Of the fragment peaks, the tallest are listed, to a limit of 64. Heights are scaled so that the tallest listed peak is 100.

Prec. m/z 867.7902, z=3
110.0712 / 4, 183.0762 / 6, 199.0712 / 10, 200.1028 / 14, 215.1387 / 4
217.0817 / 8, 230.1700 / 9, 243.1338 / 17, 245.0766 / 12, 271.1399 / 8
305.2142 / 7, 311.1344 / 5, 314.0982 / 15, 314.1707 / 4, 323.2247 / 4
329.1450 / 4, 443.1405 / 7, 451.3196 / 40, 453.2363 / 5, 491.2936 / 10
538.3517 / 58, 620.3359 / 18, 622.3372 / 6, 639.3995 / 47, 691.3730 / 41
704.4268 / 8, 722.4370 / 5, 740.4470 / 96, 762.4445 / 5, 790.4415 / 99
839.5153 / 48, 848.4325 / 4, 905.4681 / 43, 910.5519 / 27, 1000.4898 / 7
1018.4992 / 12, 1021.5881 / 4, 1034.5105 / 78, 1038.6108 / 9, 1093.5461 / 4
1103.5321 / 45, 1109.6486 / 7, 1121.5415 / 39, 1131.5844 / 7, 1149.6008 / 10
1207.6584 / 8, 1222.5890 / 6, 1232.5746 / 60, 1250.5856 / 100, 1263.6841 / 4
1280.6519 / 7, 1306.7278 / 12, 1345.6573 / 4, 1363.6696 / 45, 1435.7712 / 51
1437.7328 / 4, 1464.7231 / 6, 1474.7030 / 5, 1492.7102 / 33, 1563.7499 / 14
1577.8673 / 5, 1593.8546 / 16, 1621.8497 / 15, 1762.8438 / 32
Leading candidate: (tmtpro)-WEAVDESELEAQAVTTSK(tmtpro), near certain, 99%
Modified residues: a TMTpro tag on the N-terminus and a TMTpro tag on K18
Error: +0.8 ppm
Observed mass: 2600.349 Da
Order taken from the database: none
Matched peaks: b8 = 1250.59, b4 = 790.44, y4 = 740.45, b6 = 1034.51, b8-H2O = 1232.57, y2 = 538.35, y5 = 839.52, y3 = 639.40, b9 = 1363.67, b7-H2O = 1103.53, b5 = 905.47, b3 = 691.37, y1 = 451.32, b7 = 1121.54, b10 = 1492.71, b13 = 1762.84, y6 = 910.55, b2 = 620.34, int EL = 243.13, b11 = 1563.75, int AQ = 200.10, int DE = 245.08, b1 = 491.29, int ES-H2O = 199.07, y7 = 1038.61, int ES = 217.08, int AQA = 271.14, tag ion = 305.21, y8 = 1109.65, a10 = 1464.72, a8 = 1222.59, y4-H2O = 722.44, a4 = 762.44, int EAQ-H2O = 311.13, b10-H2O = 1474.70, b9-H2O = 1345.66, y7-NH3 = 1021.59, int EAQ = 329.15, int LEA = 314.17, int EL-CO = 215.14, a7 = 1093.55

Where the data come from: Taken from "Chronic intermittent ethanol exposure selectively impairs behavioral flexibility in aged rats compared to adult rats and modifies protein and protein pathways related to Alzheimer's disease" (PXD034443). The material is from Rattus norvegicus. Conditions of this sample: material: hippocampus; time: young adult (8 weeks old at start); tmt mix: ethanol gavage and water gavage rats; fraction: 15. Protein digestion was performed with trypsin. Spectra from Q Exactive HF.